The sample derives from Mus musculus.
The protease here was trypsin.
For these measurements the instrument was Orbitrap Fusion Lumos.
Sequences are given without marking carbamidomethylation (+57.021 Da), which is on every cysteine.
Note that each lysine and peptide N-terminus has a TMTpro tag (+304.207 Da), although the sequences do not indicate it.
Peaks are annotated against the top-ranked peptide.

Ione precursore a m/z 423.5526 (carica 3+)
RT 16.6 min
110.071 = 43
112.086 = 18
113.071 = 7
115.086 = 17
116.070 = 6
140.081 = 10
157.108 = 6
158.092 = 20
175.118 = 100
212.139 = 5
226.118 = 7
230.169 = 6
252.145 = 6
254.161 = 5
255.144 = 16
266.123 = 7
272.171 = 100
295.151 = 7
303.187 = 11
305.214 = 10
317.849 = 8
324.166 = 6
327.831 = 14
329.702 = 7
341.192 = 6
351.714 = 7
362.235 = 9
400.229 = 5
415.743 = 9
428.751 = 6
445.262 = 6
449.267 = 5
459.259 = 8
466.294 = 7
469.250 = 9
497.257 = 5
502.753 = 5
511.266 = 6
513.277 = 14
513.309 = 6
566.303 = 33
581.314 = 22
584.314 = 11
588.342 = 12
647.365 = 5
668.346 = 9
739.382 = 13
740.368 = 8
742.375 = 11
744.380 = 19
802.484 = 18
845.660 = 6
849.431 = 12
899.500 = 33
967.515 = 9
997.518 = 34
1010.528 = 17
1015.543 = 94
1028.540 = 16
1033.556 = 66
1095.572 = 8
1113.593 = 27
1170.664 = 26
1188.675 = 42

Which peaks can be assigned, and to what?
y1 = 175.118, y2 = 272.171, b1 = 362.235, b2 = 449.267, b3++ = 303.187, b4++ = 351.714, b5++ = 415.743, y1-H2O = 157.108, y1-NH3 = 158.092, y2-H2O = 254.161, y2-NH3 = 255.144, y3-H3PO4 = 341.192, y4-H3PO4 = 469.250, y5-H3PO4 = 566.303, b3-NH3 = 588.342, b6-H3PO4 = 899.500, immonium R-NH3 = 112.086, tag ion = 305.214

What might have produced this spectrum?
* GSRPQS[Phospho]PR (very high)

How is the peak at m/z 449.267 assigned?
Ion: b2. m/z: 449.267. Corresponds to the first 2 residues (GS), charge 1+.